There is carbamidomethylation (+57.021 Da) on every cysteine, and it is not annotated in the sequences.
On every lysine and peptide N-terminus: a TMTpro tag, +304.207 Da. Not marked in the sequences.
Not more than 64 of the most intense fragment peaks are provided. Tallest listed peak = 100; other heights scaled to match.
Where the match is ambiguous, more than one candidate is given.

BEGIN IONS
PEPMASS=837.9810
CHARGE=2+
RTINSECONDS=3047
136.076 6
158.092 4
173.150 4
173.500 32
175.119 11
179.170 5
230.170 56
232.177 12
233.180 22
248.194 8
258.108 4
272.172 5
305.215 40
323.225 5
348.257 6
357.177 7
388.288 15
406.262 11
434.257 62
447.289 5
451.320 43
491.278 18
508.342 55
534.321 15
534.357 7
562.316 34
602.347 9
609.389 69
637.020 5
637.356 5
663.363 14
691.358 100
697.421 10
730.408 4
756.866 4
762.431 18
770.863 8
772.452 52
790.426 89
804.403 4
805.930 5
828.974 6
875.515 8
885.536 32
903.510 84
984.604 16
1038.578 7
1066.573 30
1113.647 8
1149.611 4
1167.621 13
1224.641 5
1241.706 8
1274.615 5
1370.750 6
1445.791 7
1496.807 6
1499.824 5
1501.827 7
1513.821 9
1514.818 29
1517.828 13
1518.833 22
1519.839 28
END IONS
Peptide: EGAEVLYTGK (99%)
Modified residues: only the fixed ones
Elemental formula: C63[13C]14H125N13[15N]4O23
Precursor mass error: -0.6 ppm
Share of listed intensity explained: 69%
Neutral mass: 1673.947 Da
Residues whose order the peaks leave open: none
Fragment annotation: b(4) = 691.358; b(5) = 790.426; b(6) = 903.510; y(3) = 609.389; b(1) = 434.257; y(2) = 508.342; y(4) = 772.452; y(1) = 451.320; cleaved tag = 305.215; b(3) = 562.316; y(5) = 885.536; b(7) = 1066.573; b(2) = 491.278; a(5) = 762.431; y(6) = 984.604; a(3) = 534.321; a(4) = 663.363; b(8) = 1167.621; a(1) = 406.262; y(7) = 1113.647; y(9) = 1241.706; a(6) = 875.515; int(GAEV) = 357.177; a(7) = 1038.578; Imm-Y = 136.076; p-H2O(2+) = 828.974; b(9) = 1224.641; b(8)-H2O = 1149.611; int(GAE) = 258.108

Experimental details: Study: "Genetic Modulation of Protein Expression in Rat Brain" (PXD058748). Origin (species): Rattus norvegicus. Sample conditions: material: whole brain. Protease used: trypsin. Spectra from Orbitrap Fusion, fragmentation method HCD.